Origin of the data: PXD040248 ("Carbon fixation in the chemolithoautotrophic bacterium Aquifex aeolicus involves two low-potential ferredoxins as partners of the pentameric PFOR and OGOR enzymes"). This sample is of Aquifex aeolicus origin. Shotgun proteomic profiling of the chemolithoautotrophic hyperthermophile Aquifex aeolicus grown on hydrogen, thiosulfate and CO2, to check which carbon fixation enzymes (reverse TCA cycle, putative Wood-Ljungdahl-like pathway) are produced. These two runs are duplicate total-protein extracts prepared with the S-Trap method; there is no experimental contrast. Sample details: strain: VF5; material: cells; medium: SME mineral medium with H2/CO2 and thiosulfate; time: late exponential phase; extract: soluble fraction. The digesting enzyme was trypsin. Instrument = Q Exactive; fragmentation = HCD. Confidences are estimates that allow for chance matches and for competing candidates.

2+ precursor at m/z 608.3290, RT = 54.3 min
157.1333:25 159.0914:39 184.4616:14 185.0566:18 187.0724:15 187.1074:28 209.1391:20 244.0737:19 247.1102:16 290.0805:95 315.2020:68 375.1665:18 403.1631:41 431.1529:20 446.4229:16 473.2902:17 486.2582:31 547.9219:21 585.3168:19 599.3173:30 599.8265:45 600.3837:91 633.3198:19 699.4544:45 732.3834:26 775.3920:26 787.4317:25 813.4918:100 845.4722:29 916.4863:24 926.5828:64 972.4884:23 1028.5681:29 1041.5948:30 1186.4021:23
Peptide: C(+71.04)DINVSIRPK
Certainty: 90%
Chemical formula: C51H90N16O16S
Precursor mass error: -0.6 ppm
Bonds covered: 6 of 9
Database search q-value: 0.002
Observed mass: 1214.643 Da
Stretches of unproven order: S6-R8, P9-K10
Ions assigned:
157.1333 25 unknown
159.0914 39 unknown
184.4616 14 unknown
185.0566 18 unknown
187.0724 15 unknown
187.1074 28 int VS
209.1391 20 unknown
244.0737 19 unknown
247.1102 16 unknown
290.0805 95 b2
315.2020 68 unknown
375.1665 18 a3
403.1631 41 b3
431.1529 20 unknown
446.4229 16 unknown
473.2902 17 unknown
486.2582 31 unknown
547.9219 21 unknown
585.3168 19 unknown
599.3173 30 precursor-H2O++
599.8265 45 precursor-NH3++
600.3837 91 y5
633.3198 19 unknown
699.4544 45 y6
732.3834 26 unknown
775.3920 26 unknown
787.4317 25 unknown
813.4918 100 y7
845.4722 29 unknown
916.4863 24 unknown
926.5828 64 y8
972.4884 23 b8
1028.5681 29 unknown
1041.5948 30 y9
1186.4021 23 unknown